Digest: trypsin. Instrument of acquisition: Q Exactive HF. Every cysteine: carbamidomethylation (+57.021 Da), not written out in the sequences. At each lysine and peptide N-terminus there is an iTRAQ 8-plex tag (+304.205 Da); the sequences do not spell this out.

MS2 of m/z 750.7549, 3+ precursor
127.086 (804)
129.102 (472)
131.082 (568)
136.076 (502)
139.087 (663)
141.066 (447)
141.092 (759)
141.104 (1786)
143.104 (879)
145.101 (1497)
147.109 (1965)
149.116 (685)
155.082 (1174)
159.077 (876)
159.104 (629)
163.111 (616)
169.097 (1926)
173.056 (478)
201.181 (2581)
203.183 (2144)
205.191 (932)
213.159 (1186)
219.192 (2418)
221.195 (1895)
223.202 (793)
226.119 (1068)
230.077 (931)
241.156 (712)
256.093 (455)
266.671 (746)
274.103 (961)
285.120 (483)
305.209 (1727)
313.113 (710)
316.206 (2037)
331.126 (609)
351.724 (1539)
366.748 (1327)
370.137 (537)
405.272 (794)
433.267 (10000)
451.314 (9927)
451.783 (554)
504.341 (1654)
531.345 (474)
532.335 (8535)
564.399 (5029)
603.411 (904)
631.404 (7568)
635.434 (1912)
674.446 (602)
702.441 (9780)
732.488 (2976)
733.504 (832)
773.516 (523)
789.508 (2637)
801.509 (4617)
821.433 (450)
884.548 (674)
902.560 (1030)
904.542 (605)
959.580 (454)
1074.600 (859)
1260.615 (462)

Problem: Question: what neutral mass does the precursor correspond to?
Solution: 2249.243 Da, i.e. (m/z − 1.00728) × 3.

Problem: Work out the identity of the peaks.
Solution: 451.314 (y(1)) | 564.399 (y(2)) | 635.434 (y(3)) | 732.488 (y(4)) | 366.748 (y(4)++) | 789.508 (y(5)) | 904.542 (y(6)) | 433.267 (b(1)) | 532.335 (b(2)) | 631.404 (b(3)) | 702.441 (b(4)) | 801.509 (b(5)) | 902.560 (b(6)) | 959.580 (b(7)) | 1074.600 (b(8)) | 884.548 (b(6)-H2O) | 405.272 (a(1)) | 504.341 (a(2)) | 603.411 (a(3)) | 674.446 (a(4)) | 773.516 (a(5)) | 127.086 (internal GP-CO) | 131.082 (internal TG-CO) | 141.066 (internal TG-H2O) | 155.082 (internal GP) | 159.077 (internal TG) | 169.097 (internal PA) | 173.056 (internal GD) | 226.119 (internal GPA) | 230.077 (internal ND) | 256.093 (internal TGD-H2O) | 274.103 (internal TGD) | 305.209 (tag ion)

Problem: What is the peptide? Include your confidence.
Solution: QVVAVTGDGTNDGPALK (99%)

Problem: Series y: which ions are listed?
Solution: y1, y2, y3, y4, y5 and y6.

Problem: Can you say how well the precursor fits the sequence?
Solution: The calculated m/z is 750.7565, so the error is -2.1 ppm.

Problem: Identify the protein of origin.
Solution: Calcium-transporting ATPase (ATP2B1, A0A452FY32), residues 777 to 793 (not unique: other genes encoding it, 22).